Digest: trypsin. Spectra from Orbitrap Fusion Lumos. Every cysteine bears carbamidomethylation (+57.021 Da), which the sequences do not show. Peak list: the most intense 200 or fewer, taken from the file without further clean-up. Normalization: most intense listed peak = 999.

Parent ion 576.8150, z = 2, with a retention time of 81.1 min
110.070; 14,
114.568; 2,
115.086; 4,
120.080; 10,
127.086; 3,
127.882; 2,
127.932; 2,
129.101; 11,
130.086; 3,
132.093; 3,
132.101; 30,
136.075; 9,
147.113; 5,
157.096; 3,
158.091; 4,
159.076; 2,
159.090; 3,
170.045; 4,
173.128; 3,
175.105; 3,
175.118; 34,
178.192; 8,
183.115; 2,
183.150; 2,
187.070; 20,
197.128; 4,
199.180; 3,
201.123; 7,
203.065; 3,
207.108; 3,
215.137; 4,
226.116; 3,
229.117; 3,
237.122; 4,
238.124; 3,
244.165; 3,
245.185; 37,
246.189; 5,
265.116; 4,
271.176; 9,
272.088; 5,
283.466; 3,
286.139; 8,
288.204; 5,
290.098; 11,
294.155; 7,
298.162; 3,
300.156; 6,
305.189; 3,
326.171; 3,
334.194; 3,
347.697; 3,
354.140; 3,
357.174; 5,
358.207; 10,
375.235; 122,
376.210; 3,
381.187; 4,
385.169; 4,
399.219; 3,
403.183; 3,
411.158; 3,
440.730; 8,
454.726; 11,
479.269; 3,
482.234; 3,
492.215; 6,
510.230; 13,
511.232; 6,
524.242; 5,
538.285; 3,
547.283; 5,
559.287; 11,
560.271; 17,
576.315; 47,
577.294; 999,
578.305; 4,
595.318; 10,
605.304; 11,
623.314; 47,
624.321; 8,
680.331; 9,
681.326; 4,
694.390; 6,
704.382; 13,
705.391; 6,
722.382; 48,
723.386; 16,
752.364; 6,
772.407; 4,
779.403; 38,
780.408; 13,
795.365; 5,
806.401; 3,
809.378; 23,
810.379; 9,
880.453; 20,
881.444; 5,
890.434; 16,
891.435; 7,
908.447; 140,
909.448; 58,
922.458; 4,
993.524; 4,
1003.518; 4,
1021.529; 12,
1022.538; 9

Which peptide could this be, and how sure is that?
VGHSELVGEII (prob. 99%)

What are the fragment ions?
b(9) 908.447 | b(9) M+1 909.448 | b(7) 722.382 | b(6) 623.314 | b(8) 779.403 | y(2) 245.185 | y(1) 132.101 | GE internal 187.070 | a(9) 880.453 | b(9)-H2O 890.434 | b(7) M+1 723.386 | H immonium 110.070 | b(5) 510.230 | b(8) M+1 780.408 | b(10) 1021.529 | a(2) 129.101 | b(9)++ 454.726 | b(6)-H2O 605.304 | a(6) 595.318 | b(10) M+1 1022.538 | b(6) M+1 624.321 | VGE internal 286.139 | b(3) 294.155 | b(9)-H2O M+1 891.435 | b(5)-H2O 492.215 | GEI internal 300.156 | a(7) 694.390 | b(5) M+1 511.232 | y(2) M+1 246.189 | b(4) 381.187 | b(10)-H2O 1003.518 | a(5) 482.234 | GHSE internal 411.158 | b(2) 157.096 | HSE internal 354.140 | GE-CO internal 159.076

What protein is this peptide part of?
V-type proton ATPase catalytic subunit A (ATP6V1A, P38606), residues 45 to 55.

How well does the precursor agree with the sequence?
From the calculated m/z, 576.8166, an error of -2.8 ppm follows.

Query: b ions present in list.
b2, b3, b4, b5, b6, b7, b8, b9 and b10.

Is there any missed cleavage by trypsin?
The peptide contains none.